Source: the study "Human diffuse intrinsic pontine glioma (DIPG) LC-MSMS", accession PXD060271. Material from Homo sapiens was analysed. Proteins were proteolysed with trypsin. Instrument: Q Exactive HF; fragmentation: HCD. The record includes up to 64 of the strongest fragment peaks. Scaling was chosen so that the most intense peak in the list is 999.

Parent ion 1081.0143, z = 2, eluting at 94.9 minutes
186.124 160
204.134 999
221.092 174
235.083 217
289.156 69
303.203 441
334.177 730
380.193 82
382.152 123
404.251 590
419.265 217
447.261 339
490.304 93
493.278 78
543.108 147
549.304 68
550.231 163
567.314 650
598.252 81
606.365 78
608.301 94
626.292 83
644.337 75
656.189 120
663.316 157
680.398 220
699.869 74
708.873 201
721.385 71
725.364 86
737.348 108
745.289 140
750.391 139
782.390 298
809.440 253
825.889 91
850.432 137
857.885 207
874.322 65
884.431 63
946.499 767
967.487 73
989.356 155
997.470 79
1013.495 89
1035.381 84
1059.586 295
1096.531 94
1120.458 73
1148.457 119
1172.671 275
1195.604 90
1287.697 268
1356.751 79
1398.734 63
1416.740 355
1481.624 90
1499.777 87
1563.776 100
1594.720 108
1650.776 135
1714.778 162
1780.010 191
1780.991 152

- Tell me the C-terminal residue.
  Lysine [K].

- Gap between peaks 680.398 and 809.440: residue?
  The step is 129.042; glutamate (E) has residue mass 129.043 and matches it.

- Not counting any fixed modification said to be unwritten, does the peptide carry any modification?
  Yes - trioxidation on C5 and oxidation on M6.

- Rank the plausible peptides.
  YGIIC[Trioxidation]M[Oxidation]EDLIHEIYTVGK
How sure: 0.90

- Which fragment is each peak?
  - y2, 204.13
- y8, 946.50
- b3, 334.18
- y5, 567.31
- y4, 404.25
- y3, 303.20
- y12, 1416.74
- b4, 447.26
- y13++, 782.39
- y9, 1059.59
- y10, 1172.67
- y11, 1287.70
- y7, 809.44
- y6, 680.40
- a4, 419.27
- y14++, 857.89
- y12++, 708.87
- b2, 221.09
- y14, 1714.78
- y2-H2O, 186.12
- b8, 989.36
- C[Trioxidation]M[Oxidation]ED internal, 543.11
- b6, 745.29
- y13-CH4SO++, 750.39
- y14-CH4SO, 1650.78
- b13, 1594.72
- y13, 1563.78
- y14-CH4SO++, 825.89
- b12, 1481.62
- y13-CH4SO, 1499.78
- IHE internal, 380.19
- b5, 598.25
- LIHE internal, 493.28
- y12-H2O++, 699.87
- y5-H2O, 549.30
- y12-H2O, 1398.73

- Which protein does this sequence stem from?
  Large ribosomal subunit protein uL30 (RPL7, P18124), residues 182 to 199.

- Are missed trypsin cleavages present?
  None were missed.